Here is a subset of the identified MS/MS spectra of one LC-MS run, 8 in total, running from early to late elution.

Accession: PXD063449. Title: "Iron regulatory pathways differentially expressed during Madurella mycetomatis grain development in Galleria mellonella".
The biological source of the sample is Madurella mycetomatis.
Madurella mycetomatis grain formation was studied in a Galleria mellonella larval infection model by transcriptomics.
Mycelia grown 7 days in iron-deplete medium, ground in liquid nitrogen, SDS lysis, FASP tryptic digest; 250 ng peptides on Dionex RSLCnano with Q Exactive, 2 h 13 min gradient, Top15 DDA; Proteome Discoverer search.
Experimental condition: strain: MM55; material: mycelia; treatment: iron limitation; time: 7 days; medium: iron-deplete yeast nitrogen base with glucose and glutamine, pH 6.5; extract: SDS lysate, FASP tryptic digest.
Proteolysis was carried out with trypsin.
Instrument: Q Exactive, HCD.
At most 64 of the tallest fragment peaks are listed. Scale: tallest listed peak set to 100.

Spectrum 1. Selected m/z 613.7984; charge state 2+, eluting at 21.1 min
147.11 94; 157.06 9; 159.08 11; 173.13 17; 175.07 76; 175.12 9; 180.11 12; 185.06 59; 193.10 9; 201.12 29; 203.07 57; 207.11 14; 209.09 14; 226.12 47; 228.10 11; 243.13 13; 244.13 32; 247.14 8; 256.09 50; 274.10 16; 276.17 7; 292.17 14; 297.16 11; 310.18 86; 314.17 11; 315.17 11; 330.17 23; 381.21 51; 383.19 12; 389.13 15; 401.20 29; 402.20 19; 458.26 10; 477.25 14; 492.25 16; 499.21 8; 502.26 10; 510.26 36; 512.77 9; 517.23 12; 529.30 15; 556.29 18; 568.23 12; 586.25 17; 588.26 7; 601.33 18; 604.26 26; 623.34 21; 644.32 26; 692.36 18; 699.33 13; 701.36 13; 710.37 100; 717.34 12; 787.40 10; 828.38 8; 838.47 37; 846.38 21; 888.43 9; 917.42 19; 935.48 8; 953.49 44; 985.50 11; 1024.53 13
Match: DSADKSLEAYK (confidence 0.99)
Formula: C52H83N13O21; Explained intensity: 80%; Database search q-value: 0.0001
Peak assignments: 147.11 -> y1; 159.08 -> internal-SA; 173.13 -> internal-SL-CO; 175.07 -> a2; 185.06 -> b2-H2O; 201.12 -> internal-SL; 203.07 -> b2; 243.13 -> internal-LE; 244.13 -> internal-DK; 256.09 -> b3-H2O; 274.10 -> b3; 292.17 -> y2-H2O; 310.18 -> y2; 314.17 -> internal-LEA; 315.17 -> internal-ADK; 330.17 -> internal-SLE; 381.21 -> y3; 389.13 -> b4; 401.20 -> internal-SLEA; 402.20 -> internal-SADK; 458.26 -> internal-KSLE; 477.25 -> y8++; 492.25 -> y4-H2O; 499.21 -> b5-H2O; 510.26 -> y4; 512.77 -> y9++; 517.23 -> b5; 556.29 -> y10++; 586.25 -> b6-H2O; 604.26 -> b6; 623.34 -> y5; 692.36 -> y6-H2O; 699.33 -> b7-H2O; 710.37 -> y6; 717.34 -> b7; 828.38 -> b8-H2O; 838.47 -> y7; 846.38 -> b8; 917.42 -> b9; 935.48 -> y8-H2O; 953.49 -> y8; 1024.53 -> y9

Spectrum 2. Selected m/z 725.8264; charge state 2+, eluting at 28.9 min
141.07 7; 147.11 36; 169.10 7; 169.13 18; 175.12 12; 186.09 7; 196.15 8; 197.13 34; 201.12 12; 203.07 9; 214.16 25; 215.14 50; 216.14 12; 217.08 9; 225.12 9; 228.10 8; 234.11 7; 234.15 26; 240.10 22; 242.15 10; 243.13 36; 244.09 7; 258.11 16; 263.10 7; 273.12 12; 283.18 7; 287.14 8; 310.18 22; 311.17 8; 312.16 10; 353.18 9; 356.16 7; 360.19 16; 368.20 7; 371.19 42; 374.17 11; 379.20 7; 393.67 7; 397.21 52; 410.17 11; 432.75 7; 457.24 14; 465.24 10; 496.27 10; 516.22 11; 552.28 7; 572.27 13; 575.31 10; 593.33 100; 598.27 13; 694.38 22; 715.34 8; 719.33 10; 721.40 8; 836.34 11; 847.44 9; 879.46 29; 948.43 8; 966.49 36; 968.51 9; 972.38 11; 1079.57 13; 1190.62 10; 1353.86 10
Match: GTSDENKFDFYK (confidence 0.90)
Formula: C65H91N15O23; Explained intensity: 12%; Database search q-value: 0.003
Peak assignments: 141.07 -> b2-H2O; 147.11 -> y1; 228.10 -> b3-H2O; 310.18 -> y2; 457.24 -> y3; 572.27 -> y4; 719.33 -> y5; 847.44 -> y6

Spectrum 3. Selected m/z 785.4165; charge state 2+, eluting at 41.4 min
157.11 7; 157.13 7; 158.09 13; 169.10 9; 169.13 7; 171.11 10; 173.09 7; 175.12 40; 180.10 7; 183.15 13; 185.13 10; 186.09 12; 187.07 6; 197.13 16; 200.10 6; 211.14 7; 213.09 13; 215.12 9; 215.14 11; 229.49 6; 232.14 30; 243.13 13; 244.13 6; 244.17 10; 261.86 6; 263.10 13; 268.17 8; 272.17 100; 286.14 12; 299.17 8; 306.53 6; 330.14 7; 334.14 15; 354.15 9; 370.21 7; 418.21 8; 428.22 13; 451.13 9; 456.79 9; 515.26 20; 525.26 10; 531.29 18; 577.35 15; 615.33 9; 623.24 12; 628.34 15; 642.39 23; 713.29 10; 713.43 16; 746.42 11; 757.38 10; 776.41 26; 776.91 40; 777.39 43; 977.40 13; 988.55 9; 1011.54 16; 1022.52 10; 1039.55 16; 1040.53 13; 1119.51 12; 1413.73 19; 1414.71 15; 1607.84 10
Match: RPIEETLAEIGEGR (confidence 0.90)
Formula: C66H112N20O24; Explained intensity: 26%; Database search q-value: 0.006
Peak assignments: 157.11 -> y1-H2O; 158.09 -> y1-NH3; 175.12 -> y1; 215.12 -> y2-NH3; 232.14 -> y2; 418.21 -> y4; 531.29 -> y5; 776.41 -> p-H2O++; 776.91 -> p-NH3++; 1022.52 -> b9-NH3; 1039.55 -> b9; 1413.73 -> y13

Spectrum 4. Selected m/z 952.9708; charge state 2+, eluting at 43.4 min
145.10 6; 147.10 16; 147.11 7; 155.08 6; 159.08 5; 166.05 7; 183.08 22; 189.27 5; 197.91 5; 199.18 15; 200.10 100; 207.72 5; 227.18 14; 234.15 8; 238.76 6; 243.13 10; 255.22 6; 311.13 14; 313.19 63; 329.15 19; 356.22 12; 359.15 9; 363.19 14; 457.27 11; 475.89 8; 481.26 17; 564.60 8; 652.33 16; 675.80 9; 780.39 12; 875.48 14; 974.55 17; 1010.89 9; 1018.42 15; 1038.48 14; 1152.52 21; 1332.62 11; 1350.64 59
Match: AQLLEPTGGSGGGGAGFDVSK (confidence 0.90)
Formula: C81H129N23O30; Explained intensity: 63%; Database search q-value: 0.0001
Peak assignments: 147.11 -> y1; 159.08 -> internal-TG; 183.08 -> b2-NH3; 199.18 -> internal-LL-CO; 200.10 -> b2; 227.18 -> internal-LL; 234.15 -> y2; 243.13 -> internal-LE; 313.19 -> b3; 356.22 -> internal-LLE; 652.33 -> y6; 780.39 -> y8; 1038.48 -> y12; 1152.52 -> y14; 1332.62 -> y16-H2O; 1350.64 -> y16

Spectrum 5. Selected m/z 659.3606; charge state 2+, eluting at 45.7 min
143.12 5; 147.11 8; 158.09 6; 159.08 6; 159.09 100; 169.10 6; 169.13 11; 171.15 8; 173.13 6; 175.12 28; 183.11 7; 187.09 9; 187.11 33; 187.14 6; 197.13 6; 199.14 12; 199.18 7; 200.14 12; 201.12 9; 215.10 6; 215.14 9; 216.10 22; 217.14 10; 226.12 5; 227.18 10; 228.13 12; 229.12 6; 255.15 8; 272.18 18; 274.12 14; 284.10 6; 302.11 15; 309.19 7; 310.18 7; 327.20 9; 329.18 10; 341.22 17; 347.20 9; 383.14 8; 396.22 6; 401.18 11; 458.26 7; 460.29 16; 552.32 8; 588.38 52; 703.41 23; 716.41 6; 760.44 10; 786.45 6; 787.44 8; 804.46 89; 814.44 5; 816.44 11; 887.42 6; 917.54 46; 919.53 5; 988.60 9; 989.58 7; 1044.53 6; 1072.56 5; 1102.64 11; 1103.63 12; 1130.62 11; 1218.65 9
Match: VDWLTDKLTAR (confidence 0.99)
Formula: C59H96N16O18; Explained intensity: 60%; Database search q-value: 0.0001
Peak assignments: 158.09 -> y1-NH3; 159.09 -> imm. W; 175.12 -> y1; 187.11 -> a2; 187.14 -> internal-LT-CO; 197.13 -> internal-LT-H2O; 215.10 -> b2; 215.14 -> internal-LT; 274.12 -> internal-DW-CO; 302.11 -> internal-DW; 347.20 -> y3; 401.18 -> b3; 458.26 -> internal-LTDK; 460.29 -> y4; 552.32 -> y9++; 588.38 -> y5; 703.41 -> y6; 786.45 -> y7-H2O; 787.44 -> y7-NH3; 804.46 -> y7; 917.54 -> y8; 1072.56 -> b9; 1103.63 -> y9; 1218.65 -> y10

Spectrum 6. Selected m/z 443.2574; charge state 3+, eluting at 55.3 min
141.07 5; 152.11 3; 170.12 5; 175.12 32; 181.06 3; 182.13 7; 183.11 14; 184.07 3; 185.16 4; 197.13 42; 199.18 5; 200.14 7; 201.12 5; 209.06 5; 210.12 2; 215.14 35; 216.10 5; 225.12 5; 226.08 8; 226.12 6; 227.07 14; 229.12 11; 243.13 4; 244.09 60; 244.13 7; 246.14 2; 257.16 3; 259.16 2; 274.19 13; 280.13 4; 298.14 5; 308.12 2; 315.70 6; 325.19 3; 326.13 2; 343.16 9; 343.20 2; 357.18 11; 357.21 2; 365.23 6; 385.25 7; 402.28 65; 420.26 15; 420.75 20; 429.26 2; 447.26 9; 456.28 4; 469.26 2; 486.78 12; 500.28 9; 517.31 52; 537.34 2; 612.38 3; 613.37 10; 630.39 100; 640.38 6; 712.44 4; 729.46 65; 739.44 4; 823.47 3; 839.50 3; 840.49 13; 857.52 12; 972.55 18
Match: ELIDQVLDKVR (confidence 0.99)
Formula: C58H102N16O19; Explained intensity: 78%; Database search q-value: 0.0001
Peak assignments: 175.12 -> y1; 201.12 -> internal-ID-CO; 215.14 -> a2; 216.10 -> internal-DQ-CO; 225.12 -> b2-H2O; 229.12 -> internal-ID; 243.13 -> b2; 244.09 -> internal-DQ; 244.13 -> internal-DK; 257.16 -> y2-NH3; 259.16 -> y4++; 274.19 -> y2; 315.70 -> y5++; 343.16 -> internal-DQV; 343.20 -> internal-DKV; 357.18 -> internal-IDQ; 357.21 -> internal-LDK; 365.23 -> y6++; 385.25 -> y3-NH3; 402.28 -> y3; 420.26 -> y7-H2O++; 420.75 -> y7-NH3++; 429.26 -> y7++; 456.28 -> internal-VLDK; 486.78 -> y8++; 500.28 -> y4-NH3; 517.31 -> y4; 612.38 -> y5-H2O; 613.37 -> y5-NH3; 630.39 -> y5; 712.44 -> y6-NH3; 729.46 -> y6; 839.50 -> y7-H2O; 840.49 -> y7-NH3; 857.52 -> y7; 972.55 -> y8

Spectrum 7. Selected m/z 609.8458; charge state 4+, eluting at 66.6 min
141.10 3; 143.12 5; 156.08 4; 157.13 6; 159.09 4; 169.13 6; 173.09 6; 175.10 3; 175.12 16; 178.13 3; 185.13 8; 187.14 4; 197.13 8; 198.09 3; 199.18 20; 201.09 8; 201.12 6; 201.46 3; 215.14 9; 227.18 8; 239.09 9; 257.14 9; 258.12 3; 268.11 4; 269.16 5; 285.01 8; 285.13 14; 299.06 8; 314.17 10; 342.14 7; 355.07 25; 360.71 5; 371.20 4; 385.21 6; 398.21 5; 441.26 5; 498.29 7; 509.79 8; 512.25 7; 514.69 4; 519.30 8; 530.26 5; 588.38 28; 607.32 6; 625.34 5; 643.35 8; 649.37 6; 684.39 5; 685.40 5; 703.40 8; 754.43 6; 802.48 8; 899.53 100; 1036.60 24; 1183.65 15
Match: LLGSGSAGIAELAIFHPVDTIAKR (confidence 0.90)
Formula: C110H182N30O32; Explained intensity: 69%; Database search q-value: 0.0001
Peak assignments: 157.13 -> internal-IA-CO; 169.13 -> internal-PV-CO; 173.09 -> internal-AE-CO; 175.12 -> y1; 185.13 -> internal-IA; 187.14 -> internal-TI-CO; 197.13 -> internal-PV; 199.18 -> a2; 201.09 -> internal-AE; 215.14 -> internal-TI; 227.18 -> b2; 257.14 -> internal-FH-CO; 285.13 -> internal-FH; 314.17 -> internal-IAE; 371.20 -> internal-GIAE; 385.21 -> internal-AELA; 441.26 -> y8-H2O++; 509.79 -> y9-H2O++; 588.38 -> y5; 625.34 -> b8-H2O; 643.35 -> b8; 684.39 -> y12++; 685.40 -> y6-H2O; 703.40 -> y6; 802.48 -> y7; 899.53 -> y8; 1036.60 -> y9; 1183.65 -> y10

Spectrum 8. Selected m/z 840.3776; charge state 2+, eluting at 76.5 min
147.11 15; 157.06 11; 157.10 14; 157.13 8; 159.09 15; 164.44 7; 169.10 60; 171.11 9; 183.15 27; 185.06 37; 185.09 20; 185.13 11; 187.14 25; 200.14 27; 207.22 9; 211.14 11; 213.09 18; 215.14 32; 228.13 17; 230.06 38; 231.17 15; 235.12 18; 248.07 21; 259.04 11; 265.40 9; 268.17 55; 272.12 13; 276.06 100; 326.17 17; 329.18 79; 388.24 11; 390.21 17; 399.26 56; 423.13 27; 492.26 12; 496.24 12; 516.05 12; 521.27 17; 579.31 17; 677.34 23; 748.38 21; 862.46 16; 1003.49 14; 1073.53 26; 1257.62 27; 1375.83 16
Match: C[+57.0215]DFPSPDLAWTGWK (confidence 0.99)
Formula: C78H106N18O22S; Explained intensity: 29%; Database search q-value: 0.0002
Peak assignments: 147.11 -> y1; 159.09 -> imm. W; 248.07 -> a2; 276.06 -> b2; 326.17 -> internal-PDL; 390.21 -> y3; 423.13 -> b3; 677.34 -> y5; 748.38 -> y6; 1073.53 -> y9; 1257.62 -> y11